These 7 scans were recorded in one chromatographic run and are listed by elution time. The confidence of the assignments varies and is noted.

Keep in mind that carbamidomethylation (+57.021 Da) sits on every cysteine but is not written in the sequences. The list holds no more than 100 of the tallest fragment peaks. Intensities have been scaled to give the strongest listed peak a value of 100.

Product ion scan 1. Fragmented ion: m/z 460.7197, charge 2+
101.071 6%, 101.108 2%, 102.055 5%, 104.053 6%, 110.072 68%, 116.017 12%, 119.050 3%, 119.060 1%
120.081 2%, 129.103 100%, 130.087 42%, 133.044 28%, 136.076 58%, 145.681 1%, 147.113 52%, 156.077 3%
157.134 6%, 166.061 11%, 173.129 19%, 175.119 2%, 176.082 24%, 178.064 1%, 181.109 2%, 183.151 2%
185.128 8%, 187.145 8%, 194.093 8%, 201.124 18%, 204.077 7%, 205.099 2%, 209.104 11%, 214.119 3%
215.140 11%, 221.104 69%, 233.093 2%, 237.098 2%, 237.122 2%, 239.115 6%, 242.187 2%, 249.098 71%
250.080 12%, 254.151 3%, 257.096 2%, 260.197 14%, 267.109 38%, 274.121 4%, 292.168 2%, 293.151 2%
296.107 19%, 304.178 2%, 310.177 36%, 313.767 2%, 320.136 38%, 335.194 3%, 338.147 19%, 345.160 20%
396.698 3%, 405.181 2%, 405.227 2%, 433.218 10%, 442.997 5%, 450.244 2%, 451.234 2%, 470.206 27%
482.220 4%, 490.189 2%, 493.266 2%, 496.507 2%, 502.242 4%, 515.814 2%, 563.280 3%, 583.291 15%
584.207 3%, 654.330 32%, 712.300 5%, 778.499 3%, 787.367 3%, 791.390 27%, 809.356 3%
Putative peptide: EHALCYK
Estimated probability: 99%
Close rivals: none
Monoisotopic mass: 919.4222 Da; Error: +2.9 ppm; Intensity explained: 69%; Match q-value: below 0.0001; Precursor neutral mass: 919.425 Da
Assignments: 147.11 -> y1, 310.18 -> y2, 470.21 -> y3, 583.29 -> y4, 654.33 -> y5, 791.39 -> y6, 267.11 -> b2, 338.15 -> b3, 451.23 -> b4, 129.10 -> y1-H2O, 130.09 -> y1-NH3, 292.17 -> y2-H2O, 293.15 -> y2-NH3, 249.10 -> b2-H2O, 320.14 -> b3-H2O, 433.22 -> b4-H2O, 102.06 -> a1, 239.12 -> a2, 157.13 -> internal-AL-CO, 181.11 -> internal-HA-CO, 185.13 -> internal-AL, 209.10 -> internal-HA, 274.12 -> internal-LC, 345.16 -> internal-ALC, 482.22 -> internal-HALC, 101.11 -> Imm-K, 110.07 -> Imm-H, 133.04 -> Imm-C(cam), 136.08 -> Imm-Y

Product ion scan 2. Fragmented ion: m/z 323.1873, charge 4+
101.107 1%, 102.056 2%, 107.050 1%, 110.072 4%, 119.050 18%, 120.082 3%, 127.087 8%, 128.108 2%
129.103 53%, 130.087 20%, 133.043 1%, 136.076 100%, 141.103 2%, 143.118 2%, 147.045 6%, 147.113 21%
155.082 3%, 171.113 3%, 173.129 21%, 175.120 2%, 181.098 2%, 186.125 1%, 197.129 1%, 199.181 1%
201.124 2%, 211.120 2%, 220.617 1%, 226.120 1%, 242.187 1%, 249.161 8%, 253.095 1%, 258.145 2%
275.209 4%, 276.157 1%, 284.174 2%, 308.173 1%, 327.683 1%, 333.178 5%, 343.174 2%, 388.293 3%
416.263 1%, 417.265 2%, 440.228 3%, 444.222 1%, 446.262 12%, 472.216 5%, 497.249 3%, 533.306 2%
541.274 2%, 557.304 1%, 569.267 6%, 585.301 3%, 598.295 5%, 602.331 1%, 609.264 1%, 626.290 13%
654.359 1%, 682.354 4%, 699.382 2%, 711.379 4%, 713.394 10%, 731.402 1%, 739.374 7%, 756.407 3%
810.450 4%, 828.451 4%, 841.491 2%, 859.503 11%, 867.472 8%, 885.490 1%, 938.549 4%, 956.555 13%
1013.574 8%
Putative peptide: unknown
Precursor neutral mass: 1288.720 Da

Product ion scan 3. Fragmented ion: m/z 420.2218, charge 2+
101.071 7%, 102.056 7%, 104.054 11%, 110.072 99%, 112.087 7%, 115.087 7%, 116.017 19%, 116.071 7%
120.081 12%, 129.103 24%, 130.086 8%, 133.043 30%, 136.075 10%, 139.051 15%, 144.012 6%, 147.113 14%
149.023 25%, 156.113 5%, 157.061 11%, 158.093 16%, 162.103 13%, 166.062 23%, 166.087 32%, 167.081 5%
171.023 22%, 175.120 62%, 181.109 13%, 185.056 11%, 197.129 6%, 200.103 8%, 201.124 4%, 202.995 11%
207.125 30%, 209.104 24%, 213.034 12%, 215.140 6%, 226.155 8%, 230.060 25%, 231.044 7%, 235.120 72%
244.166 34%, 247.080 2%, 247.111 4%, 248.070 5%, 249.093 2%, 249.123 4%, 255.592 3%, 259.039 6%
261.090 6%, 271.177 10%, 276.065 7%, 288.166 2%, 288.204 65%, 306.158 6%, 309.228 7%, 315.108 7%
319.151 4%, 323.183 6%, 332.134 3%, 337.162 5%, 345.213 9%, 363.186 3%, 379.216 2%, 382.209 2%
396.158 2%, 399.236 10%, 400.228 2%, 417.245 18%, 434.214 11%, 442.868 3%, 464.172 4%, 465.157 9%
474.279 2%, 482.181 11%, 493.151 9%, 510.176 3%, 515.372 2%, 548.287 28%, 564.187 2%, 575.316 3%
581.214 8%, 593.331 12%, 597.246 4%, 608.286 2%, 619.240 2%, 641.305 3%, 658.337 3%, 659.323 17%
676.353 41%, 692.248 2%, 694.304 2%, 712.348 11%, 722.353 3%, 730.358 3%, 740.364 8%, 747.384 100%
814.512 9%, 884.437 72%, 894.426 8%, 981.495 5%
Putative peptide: VM(ox)TFTPK
Estimated probability: 90%
Close rivals: none
Monoisotopic mass: 838.4259 Da; Error: +3.8 ppm; Intensity explained: 11%; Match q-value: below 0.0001; Precursor neutral mass: 838.429 Da
Assignments: 147.11 -> y1, 244.17 -> y2, 345.21 -> y3, 593.33 -> y5, 740.36 -> y6, 247.11 -> b2, 129.10 -> y1-H2O, 130.09 -> y1-NH3, 226.16 -> y2-H2O, 575.32 -> y5-H2O, 288.17 -> y5-H2O 2+, 722.35 -> y6-H2O, 104.05 -> Imm-M, 120.08 -> Imm-F
Further peaks fit a co-eluting peptide: CDPHAQMEIR (3+), giving 175.12 -> y1, 276.07 -> b2, 288.20 -> y2, 417.25 -> y3, 510.18 -> b4, 548.29 -> y4, 581.21 -> b5, 747.38 -> y6, 884.44 -> y7, 981.50 -> y8

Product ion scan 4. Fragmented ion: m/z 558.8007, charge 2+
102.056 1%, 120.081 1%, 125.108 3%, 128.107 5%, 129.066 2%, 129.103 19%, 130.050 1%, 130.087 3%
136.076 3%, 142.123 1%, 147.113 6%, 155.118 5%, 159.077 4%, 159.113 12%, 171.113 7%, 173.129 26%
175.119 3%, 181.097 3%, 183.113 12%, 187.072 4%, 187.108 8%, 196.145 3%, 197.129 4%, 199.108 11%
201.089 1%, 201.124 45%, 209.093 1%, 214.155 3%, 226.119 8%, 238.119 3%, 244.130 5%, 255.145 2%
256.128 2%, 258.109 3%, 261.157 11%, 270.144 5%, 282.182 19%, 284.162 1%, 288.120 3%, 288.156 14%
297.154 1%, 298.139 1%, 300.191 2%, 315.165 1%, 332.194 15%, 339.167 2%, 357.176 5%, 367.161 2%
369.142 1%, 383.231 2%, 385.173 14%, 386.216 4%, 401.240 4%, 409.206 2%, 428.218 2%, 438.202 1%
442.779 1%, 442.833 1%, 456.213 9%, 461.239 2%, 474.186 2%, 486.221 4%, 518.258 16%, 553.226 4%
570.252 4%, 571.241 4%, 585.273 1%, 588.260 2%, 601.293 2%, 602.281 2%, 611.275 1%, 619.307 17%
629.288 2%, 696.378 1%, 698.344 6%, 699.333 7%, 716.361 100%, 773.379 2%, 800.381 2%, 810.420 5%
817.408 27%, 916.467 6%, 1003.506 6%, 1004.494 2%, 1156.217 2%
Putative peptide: LSVTPTGEANK
Estimated probability: 99%
Close rivals: none
Monoisotopic mass: 1115.5823 Da; Error: +4.1 ppm; Intensity explained: 83%; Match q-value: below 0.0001; Precursor neutral mass: 1115.587 Da
Assignments: 147.11 -> y1, 261.16 -> y2, 332.19 -> y3, 461.24 -> y4, 518.26 -> y5, 619.31 -> y6, 716.36 -> y7, 817.41 -> y8, 409.21 -> y8 2+, 916.47 -> y9, 1003.51 -> y10, 201.12 -> b2, 300.19 -> b3, 401.24 -> b4, 129.10 -> y1-H2O, 130.09 -> y1-NH3, 244.13 -> y2-NH3, 315.17 -> y3-NH3, 601.29 -> y6-H2O, 602.28 -> y6-NH3, 698.34 -> y7-H2O, 699.33 -> y7-NH3, 800.38 -> y8-NH3, 183.11 -> b2-H2O, 282.18 -> b3-H2O, 383.23 -> b4-H2O, 173.13 -> a2, 159.08 -> internal-TG, 159.11 -> internal-SV-CO, 171.11 -> internal-TP-CO, 181.10 -> internal-TP-H2O, 187.07 -> internal-GE, 187.11 -> internal-SV, 199.11 -> internal-TP, 201.09 -> internal-EA, 238.12 -> internal-PTG-H2O, 256.13 -> internal-PTG, 258.11 -> internal-GEA, 270.14 -> internal-SVT-H2O, 288.12 -> internal-TGE, 288.16 -> internal-SVT, 357.18 -> internal-TPTG, 385.17 -> internal-PTGE, 456.21 -> internal-PTGEA, 570.25 -> internal-PTGEAN, 102.06 -> Imm-E

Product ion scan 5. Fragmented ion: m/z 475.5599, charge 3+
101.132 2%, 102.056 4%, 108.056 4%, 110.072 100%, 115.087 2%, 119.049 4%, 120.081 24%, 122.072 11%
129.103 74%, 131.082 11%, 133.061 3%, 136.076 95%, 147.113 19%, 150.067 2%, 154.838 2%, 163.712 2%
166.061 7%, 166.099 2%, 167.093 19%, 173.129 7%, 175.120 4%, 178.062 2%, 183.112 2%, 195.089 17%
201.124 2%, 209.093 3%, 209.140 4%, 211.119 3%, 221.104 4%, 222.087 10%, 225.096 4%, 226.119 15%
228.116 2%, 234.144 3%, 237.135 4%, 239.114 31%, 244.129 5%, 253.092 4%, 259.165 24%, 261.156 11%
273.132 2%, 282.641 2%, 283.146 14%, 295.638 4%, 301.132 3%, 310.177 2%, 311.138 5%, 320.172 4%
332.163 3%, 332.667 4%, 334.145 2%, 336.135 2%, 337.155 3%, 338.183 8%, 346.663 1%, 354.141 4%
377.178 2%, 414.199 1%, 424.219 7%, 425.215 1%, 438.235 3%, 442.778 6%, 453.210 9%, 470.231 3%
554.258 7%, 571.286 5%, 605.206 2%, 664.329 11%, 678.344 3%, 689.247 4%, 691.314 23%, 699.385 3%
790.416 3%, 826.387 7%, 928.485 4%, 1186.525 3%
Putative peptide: THVTDHYFYNK
Estimated probability: 99%
Close rivals: none
Monoisotopic mass: 1423.6521 Da; Error: +4.1 ppm; Intensity explained: 69%; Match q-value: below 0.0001; Precursor neutral mass: 1423.658 Da
Assignments: 147.11 -> y1, 261.16 -> y2, 131.08 -> y2 2+, 424.22 -> y3, 571.29 -> y4, 239.11 -> b2, 338.18 -> b3, 554.26 -> b5, 691.31 -> b6, 129.10 -> y1-H2O, 244.13 -> y2-NH3, 221.10 -> b2-H2O, 320.17 -> b3-H2O, 337.16 -> b6-H2O 2+, 211.12 -> a2, 173.13 -> internal-VT-CO, 183.11 -> internal-VT-H2O, 201.12 -> internal-VT, 209.14 -> internal-HV-CO, 237.14 -> internal-HV, 253.09 -> internal-DH, 273.13 -> internal-HY-CO, 283.15 -> internal-YF-CO, 301.13 -> internal-HY, 311.14 -> internal-YF, 354.14 -> internal-TDH, 453.21 -> internal-HVTD, 110.07 -> Imm-H, 120.08 -> Imm-F, 136.08 -> Imm-Y

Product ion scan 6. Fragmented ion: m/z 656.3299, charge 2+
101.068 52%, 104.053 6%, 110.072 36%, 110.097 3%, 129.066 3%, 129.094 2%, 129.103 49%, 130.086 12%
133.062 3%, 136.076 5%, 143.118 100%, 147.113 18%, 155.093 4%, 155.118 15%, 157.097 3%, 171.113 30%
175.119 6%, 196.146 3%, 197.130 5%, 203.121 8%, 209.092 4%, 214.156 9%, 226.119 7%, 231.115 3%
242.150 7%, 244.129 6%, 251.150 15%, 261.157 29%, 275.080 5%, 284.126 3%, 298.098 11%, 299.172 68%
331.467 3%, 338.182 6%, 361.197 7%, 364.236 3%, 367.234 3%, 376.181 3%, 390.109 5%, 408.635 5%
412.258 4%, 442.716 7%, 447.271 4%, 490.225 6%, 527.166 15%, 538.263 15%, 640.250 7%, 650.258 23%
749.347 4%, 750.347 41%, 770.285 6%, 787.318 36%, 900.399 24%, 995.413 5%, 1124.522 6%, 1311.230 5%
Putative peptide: GIQILHCNDNK
Estimated probability: 99%
Close rivals: none
Monoisotopic mass: 1310.6401 Da; Error: +3.9 ppm; Intensity explained: 68%; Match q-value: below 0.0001; Precursor neutral mass: 1310.645 Da
Assignments: 147.11 -> y1, 261.16 -> y2, 376.18 -> y3, 490.23 -> y4, 650.26 -> y5, 787.32 -> y6, 900.40 -> y7, 171.11 -> b2, 299.17 -> b3, 412.26 -> b4, 129.10 -> y1-H2O, 130.09 -> y1-NH3, 244.13 -> y2-NH3, 770.29 -> y6-NH3, 1124.52 -> y9-NH3, 143.12 -> a2, 214.16 -> internal-IQ-CO, 242.15 -> internal-IQ, 251.15 -> internal-LH, 275.08 -> internal-CN, 298.10 -> internal-HC, 364.24 -> internal-ILH, 390.11 -> internal-CND, 527.17 -> internal-HCND, 110.07 -> Imm-H

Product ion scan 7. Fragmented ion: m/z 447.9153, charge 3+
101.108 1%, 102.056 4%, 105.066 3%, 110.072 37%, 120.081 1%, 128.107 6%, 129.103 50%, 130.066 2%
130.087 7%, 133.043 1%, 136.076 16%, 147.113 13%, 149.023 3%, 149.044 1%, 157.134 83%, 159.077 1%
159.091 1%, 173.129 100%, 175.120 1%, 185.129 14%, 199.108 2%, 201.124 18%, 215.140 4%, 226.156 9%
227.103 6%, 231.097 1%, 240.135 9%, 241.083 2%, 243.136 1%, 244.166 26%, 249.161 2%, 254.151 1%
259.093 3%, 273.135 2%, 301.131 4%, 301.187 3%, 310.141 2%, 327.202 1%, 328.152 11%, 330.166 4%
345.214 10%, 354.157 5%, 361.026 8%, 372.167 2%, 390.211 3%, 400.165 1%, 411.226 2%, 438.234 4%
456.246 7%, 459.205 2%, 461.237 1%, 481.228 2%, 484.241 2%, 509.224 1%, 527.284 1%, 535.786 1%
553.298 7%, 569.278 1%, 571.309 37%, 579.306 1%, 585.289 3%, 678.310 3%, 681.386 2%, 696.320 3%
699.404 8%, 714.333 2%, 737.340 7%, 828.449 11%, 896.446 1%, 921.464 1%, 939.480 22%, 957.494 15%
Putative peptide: AISIEEKPETPK
Estimated probability: 99%
Close rivals: none
Monoisotopic mass: 1340.7187 Da; Error: +4.0 ppm; Intensity explained: 76%; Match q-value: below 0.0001; Precursor neutral mass: 1340.724 Da
Assignments: 147.11 -> y1, 244.17 -> y2, 345.21 -> y3, 571.31 -> y5, 699.40 -> y6, 828.45 -> y7, 957.49 -> y8, 535.79 -> y9 2+, 579.31 -> y10 2+, 185.13 -> b2, 129.10 -> y1-H2O, 130.09 -> y1-NH3, 226.16 -> y2-H2O, 327.20 -> y3-H2O, 456.25 -> y4-H2O, 553.30 -> y5-H2O, 939.48 -> y8-H2O, 254.15 -> b3-H2O, 157.13 -> a2, 173.13 -> internal-IS-CO, 199.11 -> internal-TP, 201.12 -> internal-IS, 215.14 -> internal-IE-CO, 227.10 -> internal-PE, 231.10 -> internal-ET, 241.08 -> internal-EE-H2O, 243.14 -> internal-IE, 259.09 -> internal-EE, 310.14 -> internal-PET-H2O, 328.15 -> internal-PET, 330.17 -> internal-SIE, 484.24 -> internal-EEKP, 101.11 -> Imm-K, 102.06 -> Imm-E

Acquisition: The sample: material: cell pellet. The proteins underwent trypsin digestion. Run on Q Exactive.